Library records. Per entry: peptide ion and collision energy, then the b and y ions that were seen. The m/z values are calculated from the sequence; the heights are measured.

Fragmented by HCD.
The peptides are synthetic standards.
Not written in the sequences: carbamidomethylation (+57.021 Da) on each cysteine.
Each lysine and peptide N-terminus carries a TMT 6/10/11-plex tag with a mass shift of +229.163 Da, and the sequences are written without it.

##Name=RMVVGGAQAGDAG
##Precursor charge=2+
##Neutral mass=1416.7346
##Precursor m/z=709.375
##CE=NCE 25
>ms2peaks
147.076 / 2 [y2]
386.271 / 1 [b1]
390.162 / 3 [y5]
514.797 / 7 [b8 2+]
518.221 / 1 [y6]
550.316 / 12 [b9 2+]
578.827 / 7 [b10 2+]
616.380 / 2 [b3]
636.340 / 100 [b11 2+]
671.859 / 30 [b12 2+]
703.301 / 1 [y9]
715.449 / 4 [b4]
1028.587 / 2 [b8]

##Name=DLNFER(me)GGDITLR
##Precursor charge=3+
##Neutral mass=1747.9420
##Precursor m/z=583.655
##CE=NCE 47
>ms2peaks
175.119 / 100 [y1]
288.203 / 10 [y2]
337.695 / 1 [y6 2+]
345.197 / 61 [b1]
389.251 / 10 [y3]
451.264 / 4 [y8 2+]
458.281 / 36 [b2]
502.335 / 43 [y4]
509.780 / 1 [b6 2+]
515.786 / 2 [y9 2+]
566.801 / 1 [b8 2+]
572.324 / 65 [b3]
589.320 / 4 [y10 2+]
617.362 / 3 [y5]
624.315 / 82 [b9 2+]
674.383 / 8 [y6]
680.857 / 3 [b10 2+]
702.883 / 4 [y12 2+]
719.393 / 13 [b4]
731.405 / 30 [y7]
848.435 / 9 [b5]

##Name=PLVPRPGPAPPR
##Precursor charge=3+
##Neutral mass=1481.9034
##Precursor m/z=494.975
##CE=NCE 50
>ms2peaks
175.119 / 83 [y1]
269.161 / 11 [y5 2+]
272.172 / 18 [y2]
346.198 / 3 [y7 2+]
369.224 / 32 [y3]
396.768 / 10 [b5 2+]
440.307 / 100 [b2]
472.775 / 3 [y9 2+]
473.805 / 35 [b7 2+]
522.332 / 6 [b8 2+]
537.314 / 16 [y5]
539.375 / 47 [b3]
557.850 / 4 [b9 2+]
578.851 / 2 [y11 2+]
594.336 / 21 [y6]
691.389 / 43 [y7]